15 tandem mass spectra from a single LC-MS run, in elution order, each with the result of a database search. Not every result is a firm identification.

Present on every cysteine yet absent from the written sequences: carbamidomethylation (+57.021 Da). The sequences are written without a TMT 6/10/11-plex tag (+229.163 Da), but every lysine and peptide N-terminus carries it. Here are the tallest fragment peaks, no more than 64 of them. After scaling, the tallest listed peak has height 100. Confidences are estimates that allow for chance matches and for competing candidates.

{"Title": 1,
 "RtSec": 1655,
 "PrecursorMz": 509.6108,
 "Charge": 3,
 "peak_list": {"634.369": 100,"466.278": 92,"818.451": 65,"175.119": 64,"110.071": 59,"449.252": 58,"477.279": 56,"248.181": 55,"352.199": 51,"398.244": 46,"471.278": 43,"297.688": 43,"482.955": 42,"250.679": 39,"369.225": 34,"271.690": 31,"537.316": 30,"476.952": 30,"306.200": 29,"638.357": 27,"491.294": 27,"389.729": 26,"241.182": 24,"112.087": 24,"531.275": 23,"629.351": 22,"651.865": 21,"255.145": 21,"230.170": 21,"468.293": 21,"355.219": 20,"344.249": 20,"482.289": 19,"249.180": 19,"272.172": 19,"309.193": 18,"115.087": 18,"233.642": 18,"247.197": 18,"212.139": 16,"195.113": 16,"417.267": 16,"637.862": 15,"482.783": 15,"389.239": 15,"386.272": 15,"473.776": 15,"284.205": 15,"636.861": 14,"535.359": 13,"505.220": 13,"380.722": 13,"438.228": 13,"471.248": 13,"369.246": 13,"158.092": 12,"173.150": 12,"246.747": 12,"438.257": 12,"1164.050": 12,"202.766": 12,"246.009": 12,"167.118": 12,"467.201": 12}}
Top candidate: RRS[Phospho]PSPAPPPR
Probability: 0.98
Runners-up: none found
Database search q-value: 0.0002
Identified fragments:
imm(R-NH3) 112.087
y1-NH3 158.092
int PP-CO 167.118
y1 175.119
int PP 195.113
cleaved tag 230.170
y4++ 233.642
y2-NH3 255.145
b2++ 271.690
y2 272.172
b3-H3PO4++ 306.200
y3-NH3 352.199
y3 369.225
b1 386.272
b5-H3PO4++ 398.244
b5-H2O++ 438.228
y4-NH3 449.252
y4 466.278
parent-H3PO4+++ 476.952
b7-H3PO4++ 482.289
b7++ 531.275
y5 537.316
y6 634.369
y8 818.451

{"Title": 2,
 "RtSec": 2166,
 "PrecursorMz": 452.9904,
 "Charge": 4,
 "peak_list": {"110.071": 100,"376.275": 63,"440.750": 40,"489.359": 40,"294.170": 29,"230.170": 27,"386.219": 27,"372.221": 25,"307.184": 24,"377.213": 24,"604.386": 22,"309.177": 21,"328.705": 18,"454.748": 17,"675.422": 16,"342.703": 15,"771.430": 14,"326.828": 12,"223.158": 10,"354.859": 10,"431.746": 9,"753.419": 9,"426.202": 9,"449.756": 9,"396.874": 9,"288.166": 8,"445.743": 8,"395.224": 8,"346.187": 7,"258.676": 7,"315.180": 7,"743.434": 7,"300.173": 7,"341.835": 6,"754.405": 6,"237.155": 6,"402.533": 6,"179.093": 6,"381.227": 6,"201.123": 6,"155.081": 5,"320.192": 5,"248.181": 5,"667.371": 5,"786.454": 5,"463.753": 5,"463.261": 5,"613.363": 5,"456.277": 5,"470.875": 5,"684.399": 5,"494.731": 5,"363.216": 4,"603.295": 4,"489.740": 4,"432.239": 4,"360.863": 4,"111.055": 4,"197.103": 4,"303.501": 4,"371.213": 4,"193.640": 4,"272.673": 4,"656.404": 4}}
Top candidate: RSAS[Phospho]ASHQADIK
Probability: 0.98
Runners-up: none found
Identified fragments:
imm(H) 110.071
b1++ 193.640
cleaved tag 230.170
b2++ 237.155
b3++ 272.673
b4-H3PO4++ 307.184
b5-H3PO4++ 342.703
y1 376.275
b6-H3PO4++ 386.219
b6-H2O++ 426.202
b7-H3PO4++ 454.748
b2-NH3 456.277
y2 489.359
b7-H2O++ 494.731
y3 604.386
b4-H3PO4 613.363
y4 675.422
b5-H3PO4 684.399
b6-H3PO4 771.430
y5-NH3 786.454

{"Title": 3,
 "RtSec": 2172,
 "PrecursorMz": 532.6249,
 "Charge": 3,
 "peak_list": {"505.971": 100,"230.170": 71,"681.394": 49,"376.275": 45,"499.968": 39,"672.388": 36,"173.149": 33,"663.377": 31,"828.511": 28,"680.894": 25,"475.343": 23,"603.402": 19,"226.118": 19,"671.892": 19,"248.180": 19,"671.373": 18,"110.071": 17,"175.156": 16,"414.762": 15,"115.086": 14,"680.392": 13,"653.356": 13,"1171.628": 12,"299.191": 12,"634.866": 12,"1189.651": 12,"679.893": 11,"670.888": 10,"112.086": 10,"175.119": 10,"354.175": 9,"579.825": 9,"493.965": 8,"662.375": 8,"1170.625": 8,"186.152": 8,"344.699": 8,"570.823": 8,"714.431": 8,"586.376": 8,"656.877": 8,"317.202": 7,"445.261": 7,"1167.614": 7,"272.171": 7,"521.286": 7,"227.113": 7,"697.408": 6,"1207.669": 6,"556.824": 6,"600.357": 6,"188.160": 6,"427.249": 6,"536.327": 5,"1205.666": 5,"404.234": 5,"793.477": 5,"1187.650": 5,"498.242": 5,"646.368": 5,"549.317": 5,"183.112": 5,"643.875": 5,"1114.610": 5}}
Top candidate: SQS[Phospho]RPQQVK
Probability: 0.80
Runners-up: S[Phospho]QSRPQQVK, probability 0.15
The site of the modification is ambiguous.
Identified fragments for the leading candidate:
imm(R-NH3) 112.086
cleaved tag 230.170
b1 317.202
int PQQ 354.175
y1 376.275
y5++ 414.762
b2-H2O 427.249
b2 445.261
y2 475.343
parent-H3PO4+++ 499.968
y3-NH3 586.376
y3 603.402
y4-NH3 714.431
y5 828.511

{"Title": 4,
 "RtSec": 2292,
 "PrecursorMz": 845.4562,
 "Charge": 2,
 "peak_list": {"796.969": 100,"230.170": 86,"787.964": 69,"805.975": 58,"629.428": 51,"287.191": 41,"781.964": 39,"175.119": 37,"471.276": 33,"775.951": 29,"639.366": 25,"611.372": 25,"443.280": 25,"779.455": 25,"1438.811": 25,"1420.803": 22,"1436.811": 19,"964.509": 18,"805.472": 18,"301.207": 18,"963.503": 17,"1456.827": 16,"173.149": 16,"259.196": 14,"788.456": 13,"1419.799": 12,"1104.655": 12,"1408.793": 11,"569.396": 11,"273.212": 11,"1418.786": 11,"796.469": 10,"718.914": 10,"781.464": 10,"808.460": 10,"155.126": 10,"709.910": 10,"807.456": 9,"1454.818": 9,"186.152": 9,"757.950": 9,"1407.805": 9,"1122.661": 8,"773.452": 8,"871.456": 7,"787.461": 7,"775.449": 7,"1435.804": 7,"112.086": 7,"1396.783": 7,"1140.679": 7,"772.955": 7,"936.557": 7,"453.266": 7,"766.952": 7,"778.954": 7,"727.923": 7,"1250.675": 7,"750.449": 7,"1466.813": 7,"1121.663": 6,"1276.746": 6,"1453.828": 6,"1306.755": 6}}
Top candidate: GPSPAPASS[Phospho]PKR
Probability: 0.95
Runners-up: none found
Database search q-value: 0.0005
Identified fragments:
imm(R-NH3) 112.086
y1 175.119
cleaved tag 230.170
a1 259.196
b1 287.191
a3 443.280
b3-H2O 453.266
b3 471.276
a5 611.372
y3 629.428
b5 639.366
a7 779.455
parent-H3PO4++ 796.469
b7 807.456
b9-H3PO4 963.503
b9-H3PO4 isotope 964.509
y9-H3PO4 1121.663
y9-H3PO4 isotope 1122.661

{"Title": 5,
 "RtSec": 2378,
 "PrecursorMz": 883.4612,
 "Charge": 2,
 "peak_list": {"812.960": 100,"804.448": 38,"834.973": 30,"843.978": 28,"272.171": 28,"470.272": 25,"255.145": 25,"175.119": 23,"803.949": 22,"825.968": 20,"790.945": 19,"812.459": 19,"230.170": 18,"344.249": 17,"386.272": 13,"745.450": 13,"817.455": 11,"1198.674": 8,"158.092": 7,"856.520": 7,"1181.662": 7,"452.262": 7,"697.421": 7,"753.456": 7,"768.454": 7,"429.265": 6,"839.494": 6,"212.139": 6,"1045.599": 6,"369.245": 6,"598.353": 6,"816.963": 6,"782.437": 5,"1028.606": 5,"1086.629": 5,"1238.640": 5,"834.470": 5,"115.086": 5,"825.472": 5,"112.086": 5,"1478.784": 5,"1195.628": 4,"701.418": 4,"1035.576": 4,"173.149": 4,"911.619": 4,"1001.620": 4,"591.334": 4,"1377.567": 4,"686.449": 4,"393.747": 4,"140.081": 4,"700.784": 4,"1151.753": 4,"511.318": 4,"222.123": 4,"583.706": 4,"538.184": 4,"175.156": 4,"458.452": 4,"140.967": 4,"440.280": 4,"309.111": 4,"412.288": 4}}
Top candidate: RAASVAAATTS[Phospho]PTPR
Probability: 0.85
Runners-up: something else, probability 0.15
Identified fragments:
imm(R-NH3) 112.086
y1-NH3 158.092
y1 175.119
cleaved tag 230.170
y2-NH3 255.145
y2 272.171
b1 386.272
b2-NH3 440.280
y4-H2O 452.262
y4 470.272
b3-NH3 511.318
b4-NH3 598.353
b5-NH3 697.421
b6-NH3 768.454
parent-H3PO4++ 834.470
b7-NH3 839.494
b7 856.520
b9 1028.606
b11-H3PO4 1198.674

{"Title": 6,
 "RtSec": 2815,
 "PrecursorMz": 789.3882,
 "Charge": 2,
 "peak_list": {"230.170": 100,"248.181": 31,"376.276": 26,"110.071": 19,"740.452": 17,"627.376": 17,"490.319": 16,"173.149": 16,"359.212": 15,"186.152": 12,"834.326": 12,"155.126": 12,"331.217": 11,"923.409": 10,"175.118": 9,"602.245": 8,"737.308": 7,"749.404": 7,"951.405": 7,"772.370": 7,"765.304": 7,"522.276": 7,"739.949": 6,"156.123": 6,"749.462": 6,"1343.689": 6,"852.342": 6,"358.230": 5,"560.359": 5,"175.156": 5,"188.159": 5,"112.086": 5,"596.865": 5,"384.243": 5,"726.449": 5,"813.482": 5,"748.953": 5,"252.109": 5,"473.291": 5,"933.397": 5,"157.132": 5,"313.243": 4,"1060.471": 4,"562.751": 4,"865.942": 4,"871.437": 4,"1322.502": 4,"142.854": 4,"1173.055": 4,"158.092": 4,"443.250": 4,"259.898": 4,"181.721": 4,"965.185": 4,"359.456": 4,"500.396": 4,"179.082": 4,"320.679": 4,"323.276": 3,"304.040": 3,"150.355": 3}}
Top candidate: EY[Phospho]YSVHNK
Probability: 0.60
Runners-up: EYY[Phospho]SVHNK, probability 0.40
The site of the modification is ambiguous.
Identified fragments for the leading candidate:
imm(H) 110.071
cleaved tag 230.170
a1 331.217
b1 359.212
y1 376.276
y2-NH3 473.291
y2 490.319
b2 602.245
y3 627.376
y4 726.449
a3 737.308
b3 765.304
y5 813.482
b4-H2O 834.326
b4 852.342
a5 923.409
b5-H2O 933.397
b5 951.405

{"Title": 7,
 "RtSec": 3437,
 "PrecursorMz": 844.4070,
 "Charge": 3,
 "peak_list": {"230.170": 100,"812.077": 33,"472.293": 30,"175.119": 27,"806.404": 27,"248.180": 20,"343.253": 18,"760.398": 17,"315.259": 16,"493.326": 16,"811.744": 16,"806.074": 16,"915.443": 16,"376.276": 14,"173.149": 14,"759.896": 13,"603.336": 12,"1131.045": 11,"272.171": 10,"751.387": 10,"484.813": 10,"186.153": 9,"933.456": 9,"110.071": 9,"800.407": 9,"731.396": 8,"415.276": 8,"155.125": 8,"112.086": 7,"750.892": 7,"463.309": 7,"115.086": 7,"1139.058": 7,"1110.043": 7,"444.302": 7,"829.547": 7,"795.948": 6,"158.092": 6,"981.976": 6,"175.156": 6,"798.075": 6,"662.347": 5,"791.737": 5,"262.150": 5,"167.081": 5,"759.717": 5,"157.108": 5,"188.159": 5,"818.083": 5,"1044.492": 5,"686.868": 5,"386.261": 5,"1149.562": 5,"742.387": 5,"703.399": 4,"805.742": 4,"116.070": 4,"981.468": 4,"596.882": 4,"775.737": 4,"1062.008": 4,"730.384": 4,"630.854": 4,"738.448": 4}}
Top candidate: LEMQS[Phospho]DEECDRKPLSR
Probability: 0.98
Runners-up: none found
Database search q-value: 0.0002
Identified fragments:
imm(R-NH3) 112.086
y1-H2O 157.108
y1-NH3 158.092
y1 175.119
cleaved tag 230.170
y2 262.150
a1 315.259
b1 343.253
y5++ 415.276
a2 444.302
b2 472.293
y6-NH3++ 484.813
y6++ 493.326
b3 603.336
y8++ 630.854
y9-NH3++ 686.868
a4 703.399
b4 731.396
y10-H2O++ 750.892
y10-NH3++ 751.387
y10++ 759.896
y10++ isotope 760.398
parent-H3PO4+++ 811.744
parent-H3PO4+++ isotope 812.077
y5 829.547
b6-H3PO4 915.443
b12-H3PO4++ 981.468
b12-H3PO4++ isotope 981.976
b7-H3PO4 1044.492

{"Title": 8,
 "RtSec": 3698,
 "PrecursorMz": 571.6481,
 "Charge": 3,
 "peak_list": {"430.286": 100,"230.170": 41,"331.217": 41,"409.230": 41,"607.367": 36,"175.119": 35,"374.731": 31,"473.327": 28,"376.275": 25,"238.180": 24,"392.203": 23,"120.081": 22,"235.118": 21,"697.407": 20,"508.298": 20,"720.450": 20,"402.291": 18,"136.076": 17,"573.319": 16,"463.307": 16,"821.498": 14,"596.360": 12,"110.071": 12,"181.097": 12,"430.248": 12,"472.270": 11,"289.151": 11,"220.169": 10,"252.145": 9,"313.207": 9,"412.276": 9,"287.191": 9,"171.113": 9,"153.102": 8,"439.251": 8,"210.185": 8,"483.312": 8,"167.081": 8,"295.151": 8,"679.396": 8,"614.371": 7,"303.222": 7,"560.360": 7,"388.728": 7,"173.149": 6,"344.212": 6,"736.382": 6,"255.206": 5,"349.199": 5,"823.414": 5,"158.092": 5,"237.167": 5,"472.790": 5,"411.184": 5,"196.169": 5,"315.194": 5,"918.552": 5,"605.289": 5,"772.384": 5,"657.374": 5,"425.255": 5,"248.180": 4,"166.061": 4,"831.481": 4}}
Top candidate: TVPST[Phospho]PTLVVPHR
Probability: 0.90
Runners-up: TVPS[Phospho]TPTLVVPHR, probability 0.05
The site of the modification is ambiguous.
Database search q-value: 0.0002
Identified fragments for the leading candidate:
imm(H) 110.071
y1-NH3 158.092
y1 175.119
cleaved tag 230.170
int PH 235.118
y2-NH3 295.151
a1 303.222
b1 331.217
y3-NH3 392.203
a2 402.291
y3 409.230
b2-H2O 412.276
b2 430.286
y4 508.298
b4-H2O 596.360
y5 607.367
b4 614.371
b5-H3PO4 697.407
y6 720.450
y7 821.498
y8 918.552

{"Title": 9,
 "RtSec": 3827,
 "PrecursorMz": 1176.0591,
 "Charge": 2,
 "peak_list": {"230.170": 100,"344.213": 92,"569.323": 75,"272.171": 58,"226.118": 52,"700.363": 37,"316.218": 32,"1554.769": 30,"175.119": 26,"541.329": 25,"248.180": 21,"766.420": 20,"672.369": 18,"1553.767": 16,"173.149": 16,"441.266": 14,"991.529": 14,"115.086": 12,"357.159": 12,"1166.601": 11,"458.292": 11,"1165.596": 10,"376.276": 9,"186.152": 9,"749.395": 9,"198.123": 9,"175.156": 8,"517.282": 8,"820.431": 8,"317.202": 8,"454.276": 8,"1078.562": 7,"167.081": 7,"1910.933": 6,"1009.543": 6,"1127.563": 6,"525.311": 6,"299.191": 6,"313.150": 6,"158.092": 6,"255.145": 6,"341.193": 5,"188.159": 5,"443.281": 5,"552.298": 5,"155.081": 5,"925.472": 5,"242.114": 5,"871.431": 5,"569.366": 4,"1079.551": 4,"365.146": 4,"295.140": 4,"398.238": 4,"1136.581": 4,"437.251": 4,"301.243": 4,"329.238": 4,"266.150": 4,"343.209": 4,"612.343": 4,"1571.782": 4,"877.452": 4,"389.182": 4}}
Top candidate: NPQMPQYSSPQPGSALS[Phospho]PR
Probability: 0.99
Runners-up: none found
Identified fragments:
int PG 155.081
y1-NH3 158.092
y1 175.119
int PQ-CO 198.123
int PQ 226.118
cleaved tag 230.170
int PGS 242.114
y2-NH3 255.145
y2 272.171
int SPQ-H2O 295.140
int SPQ 313.150
a1 316.218
y3-H3PO4 341.193
b1 344.213
int PQM 357.159
int PQY 389.182
b2 441.266
y4-H3PO4 454.276
y5-H3PO4 525.311
a3 541.329
b3-NH3 552.298
b3 569.323
y6-H3PO4 612.343
a4 672.369
b4 700.363
y8-H3PO4 766.420
b6 925.472
y10-H3PO4 991.529
y11-H3PO4 1078.562
y12-H3PO4 1165.596
y12-H3PO4 isotope 1166.601
y15-H3PO4 1553.767
y15-H3PO4 isotope 1554.769

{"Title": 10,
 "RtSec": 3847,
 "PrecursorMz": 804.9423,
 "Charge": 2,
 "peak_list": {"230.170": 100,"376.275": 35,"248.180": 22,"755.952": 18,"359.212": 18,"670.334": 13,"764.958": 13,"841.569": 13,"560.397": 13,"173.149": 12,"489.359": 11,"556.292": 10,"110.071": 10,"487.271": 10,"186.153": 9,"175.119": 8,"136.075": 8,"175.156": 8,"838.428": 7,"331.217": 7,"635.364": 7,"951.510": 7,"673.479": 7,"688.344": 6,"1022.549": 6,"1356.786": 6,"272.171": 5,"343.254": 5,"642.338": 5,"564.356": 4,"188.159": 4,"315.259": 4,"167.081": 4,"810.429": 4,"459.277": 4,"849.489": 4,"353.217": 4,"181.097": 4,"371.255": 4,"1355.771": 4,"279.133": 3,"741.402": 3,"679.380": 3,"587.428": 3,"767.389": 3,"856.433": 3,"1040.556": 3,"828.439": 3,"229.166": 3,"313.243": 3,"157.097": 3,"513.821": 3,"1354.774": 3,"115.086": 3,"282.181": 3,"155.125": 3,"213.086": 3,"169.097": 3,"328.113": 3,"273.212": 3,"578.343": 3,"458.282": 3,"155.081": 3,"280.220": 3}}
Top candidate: EQS[Phospho]NPALAIK
Probability: 0.99
Runners-up: none found
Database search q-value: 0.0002
Identified fragments:
cleaved tag 230.170
int PAL 282.181
a1 331.217
int PALA 353.217
b1 359.212
y1 376.275
a2 459.277
b2 487.271
y2 489.359
b3-H3PO4 556.292
y3 560.397
b4-H3PO4 670.334
y4 673.479
parent-H3PO4++ 755.952
b5-H3PO4 767.389
b6-H3PO4 838.428
y6 841.569
b7-H3PO4 951.510
b8-H3PO4 1022.549

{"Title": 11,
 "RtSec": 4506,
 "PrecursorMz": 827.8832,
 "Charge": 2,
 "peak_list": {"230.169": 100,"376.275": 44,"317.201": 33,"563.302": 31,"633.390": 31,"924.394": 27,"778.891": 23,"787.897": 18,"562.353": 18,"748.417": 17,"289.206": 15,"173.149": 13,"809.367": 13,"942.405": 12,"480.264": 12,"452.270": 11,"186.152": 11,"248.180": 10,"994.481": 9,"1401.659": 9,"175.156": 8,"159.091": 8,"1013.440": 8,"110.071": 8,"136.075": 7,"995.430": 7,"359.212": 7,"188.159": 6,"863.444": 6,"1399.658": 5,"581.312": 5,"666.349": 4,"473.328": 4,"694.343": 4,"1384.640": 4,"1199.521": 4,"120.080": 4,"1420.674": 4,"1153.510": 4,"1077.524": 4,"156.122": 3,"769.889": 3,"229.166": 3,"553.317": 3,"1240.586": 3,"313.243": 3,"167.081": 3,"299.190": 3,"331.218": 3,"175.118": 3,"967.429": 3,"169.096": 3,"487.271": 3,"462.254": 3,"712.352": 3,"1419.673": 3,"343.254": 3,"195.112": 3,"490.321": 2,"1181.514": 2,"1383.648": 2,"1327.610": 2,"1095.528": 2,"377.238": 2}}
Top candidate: SYT[Phospho]MDDAWK
Probability: 0.99
Runners-up: none found
Identified fragments:
imm(Y) 136.075
imm(W) 159.091
cleaved tag 230.169
a1 289.206
b1 317.201
y1 376.275
a2 452.270
b2-H2O 462.254
b2 480.264
y2 562.353
b3-H3PO4 563.302
y3 633.390
b4-H3PO4 694.343
y4 748.417
parent-H3PO4++ 778.891
b5-H3PO4 809.367
y5 863.444
b6-H3PO4 924.394
y6 994.481
b7-H3PO4 995.430
y7-H3PO4 1077.524
b8-H3PO4 1181.514
y8-H3PO4 1240.586

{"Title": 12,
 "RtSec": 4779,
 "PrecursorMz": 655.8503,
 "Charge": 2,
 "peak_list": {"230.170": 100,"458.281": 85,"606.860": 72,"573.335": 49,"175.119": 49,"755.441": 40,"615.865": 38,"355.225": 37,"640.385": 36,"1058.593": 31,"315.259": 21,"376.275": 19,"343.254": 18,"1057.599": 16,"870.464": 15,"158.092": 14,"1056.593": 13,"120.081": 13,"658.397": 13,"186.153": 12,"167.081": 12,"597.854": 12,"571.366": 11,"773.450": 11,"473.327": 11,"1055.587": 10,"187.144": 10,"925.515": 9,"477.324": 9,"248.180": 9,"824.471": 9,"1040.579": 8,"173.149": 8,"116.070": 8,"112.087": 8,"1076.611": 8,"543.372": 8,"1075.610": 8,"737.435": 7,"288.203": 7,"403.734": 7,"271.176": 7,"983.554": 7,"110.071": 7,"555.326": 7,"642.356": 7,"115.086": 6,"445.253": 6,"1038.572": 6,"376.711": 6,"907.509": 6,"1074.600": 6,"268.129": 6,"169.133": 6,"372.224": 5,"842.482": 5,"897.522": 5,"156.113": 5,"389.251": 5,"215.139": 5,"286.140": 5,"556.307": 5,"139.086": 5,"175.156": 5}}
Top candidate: IDIS[Phospho]PSTLR
Probability: 0.99
Runners-up: none found
Identified fragments:
imm(R-NH3) 112.087
y1-NH3 158.092
y1 175.119
int TL-CO 187.144
int TL 215.139
cleaved tag 230.170
int PST-H2O 268.129
y2-NH3 271.176
int PST 286.140
y2 288.203
a1 315.259
b1 343.254
y3-NH3 372.224
y3 389.251
b2 458.281
a3 543.372
y5-H2O 555.326
y5-NH3 556.307
b3 571.366
y5 573.335
parent-H3PO4++ 606.860
b4-H3PO4 640.385
y6-H3PO4 642.356
b5-H3PO4 737.435
y7-H3PO4 755.441
b6-H3PO4 824.471
y8-H3PO4 870.464
b7-H3PO4 925.515

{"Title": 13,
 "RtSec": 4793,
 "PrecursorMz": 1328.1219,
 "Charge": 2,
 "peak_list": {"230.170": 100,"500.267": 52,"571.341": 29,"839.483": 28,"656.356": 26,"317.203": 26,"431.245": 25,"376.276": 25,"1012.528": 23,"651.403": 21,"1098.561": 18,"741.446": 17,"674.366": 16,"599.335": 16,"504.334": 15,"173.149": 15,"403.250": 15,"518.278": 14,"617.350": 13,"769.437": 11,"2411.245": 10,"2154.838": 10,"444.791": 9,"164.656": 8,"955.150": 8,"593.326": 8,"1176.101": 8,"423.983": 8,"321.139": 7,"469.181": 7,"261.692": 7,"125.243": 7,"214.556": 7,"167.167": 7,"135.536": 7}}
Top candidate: SNS[Phospho]VGIQDAFNDGSDSTFQK
Probability: 0.98
Runners-up: none found
Identified fragments:
cleaved tag 230.170
b1 317.203
y1 376.276
a2 403.250
b2 431.245
b3-H3PO4 500.267
y2 504.334
b4-H3PO4 599.335
y3 651.403
b5-H3PO4 656.356
b6-H3PO4 769.437
y5 839.483
b8-H3PO4 1012.528
y8 1098.561

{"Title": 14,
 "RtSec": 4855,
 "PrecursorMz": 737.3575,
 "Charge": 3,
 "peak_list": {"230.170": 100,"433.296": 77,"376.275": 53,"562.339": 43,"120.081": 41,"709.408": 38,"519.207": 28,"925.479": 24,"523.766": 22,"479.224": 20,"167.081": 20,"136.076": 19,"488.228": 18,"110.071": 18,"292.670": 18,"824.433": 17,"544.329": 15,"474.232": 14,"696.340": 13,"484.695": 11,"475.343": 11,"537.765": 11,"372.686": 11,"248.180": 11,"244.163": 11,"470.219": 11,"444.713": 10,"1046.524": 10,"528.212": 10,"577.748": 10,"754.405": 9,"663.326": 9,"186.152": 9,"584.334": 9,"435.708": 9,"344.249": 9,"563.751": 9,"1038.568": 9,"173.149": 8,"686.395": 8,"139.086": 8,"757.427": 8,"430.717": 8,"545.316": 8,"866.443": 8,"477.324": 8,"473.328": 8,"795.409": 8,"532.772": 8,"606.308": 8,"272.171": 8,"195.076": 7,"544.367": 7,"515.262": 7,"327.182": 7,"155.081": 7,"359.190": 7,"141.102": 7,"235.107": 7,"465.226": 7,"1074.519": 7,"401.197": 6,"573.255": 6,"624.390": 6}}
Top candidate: RES[Phospho]CGSSVLTDFEGK
Probability: 0.99
Runners-up: none found
Identified fragments:
imm(F) 120.081
cleaved tag 230.170
b3-H3PO4++ 292.670
b4-H3PO4++ 372.686
y1 376.275
b5-H3PO4++ 401.197
y2 433.296
b6-H3PO4++ 444.713
b6-H2O++ 484.695
b7-H3PO4++ 488.228
b7-H2O++ 528.212
b8-H3PO4++ 537.765
y3-H2O 544.329
y3-NH3 545.316
y3 562.339
b8-H2O++ 577.748
b3-H3PO4 584.334
y4 709.408
y5 824.433
y6 925.479
y7 1038.568
b8-H3PO4 1074.519

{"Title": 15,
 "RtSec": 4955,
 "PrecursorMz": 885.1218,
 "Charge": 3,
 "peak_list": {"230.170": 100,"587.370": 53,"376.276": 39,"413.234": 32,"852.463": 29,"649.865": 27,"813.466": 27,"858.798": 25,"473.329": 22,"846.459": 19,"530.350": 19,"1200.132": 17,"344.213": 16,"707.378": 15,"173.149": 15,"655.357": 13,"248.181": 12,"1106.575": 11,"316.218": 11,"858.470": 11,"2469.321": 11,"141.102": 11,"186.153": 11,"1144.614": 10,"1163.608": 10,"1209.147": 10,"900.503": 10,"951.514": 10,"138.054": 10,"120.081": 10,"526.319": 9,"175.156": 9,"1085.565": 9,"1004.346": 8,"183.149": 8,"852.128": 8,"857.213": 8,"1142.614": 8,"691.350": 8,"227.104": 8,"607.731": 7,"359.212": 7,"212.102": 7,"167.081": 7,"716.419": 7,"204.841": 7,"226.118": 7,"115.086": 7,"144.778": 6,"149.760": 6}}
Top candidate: NS[Phospho]LESISSIDRELSPEGPGK
Probability: 0.95
Runners-up: none found
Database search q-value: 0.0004
Identified fragments:
int GPG 212.102
int PE 227.104
cleaved tag 230.170
a1 316.218
b1 344.213
y1 376.276
b2-H3PO4 413.234
b3-H3PO4 526.319
y3 530.350
y4 587.370
y10++ 649.865
b4-H3PO4 655.357
y11++ 707.378
y5 716.419
y6 813.466
parent-H3PO4+++ 852.463
y7 900.503
y19-H3PO4++ 1106.575
y9 1142.614

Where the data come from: Biological source: Homo sapiens. Sample conditions: strain: HuCCT1; material: biliary tract cancer cells; extract: IMAC phosphopeptide enrichment. Enzyme used for proteolysis: trypsin. Recorded on Q Exactive.